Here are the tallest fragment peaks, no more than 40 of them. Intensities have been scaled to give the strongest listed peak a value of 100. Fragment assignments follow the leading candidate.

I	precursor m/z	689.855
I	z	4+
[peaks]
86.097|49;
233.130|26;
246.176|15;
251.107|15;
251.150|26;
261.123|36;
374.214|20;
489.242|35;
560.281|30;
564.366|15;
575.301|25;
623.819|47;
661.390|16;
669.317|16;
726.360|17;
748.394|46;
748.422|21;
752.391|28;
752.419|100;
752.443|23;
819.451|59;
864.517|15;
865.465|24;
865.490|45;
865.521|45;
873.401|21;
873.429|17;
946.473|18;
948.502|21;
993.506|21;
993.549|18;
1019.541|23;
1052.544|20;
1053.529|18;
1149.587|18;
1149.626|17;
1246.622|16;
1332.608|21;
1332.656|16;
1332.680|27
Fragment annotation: {"b7": 752.419, "y8": 819.451, "imm(L/I)": 86.097, "y7": 748.394, "b8": 865.490, "b2": 251.150, "y10": 1019.541, "y9": 948.502, "y18 2+": 946.473, "y13": 1332.656}
Sequence: HLLSLMGIPYLDAPSEAEASC(cam)AALVK
Certainty: possible, 60%
Measured neutral mass: 2755.391 Da

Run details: Organism: Homo sapiens. Recorded for this sample: material: induced pluripotent stem cells; strain: 32R1-P32. Proteolysis was carried out with trypsin. Acquired on TripleTOF 5600.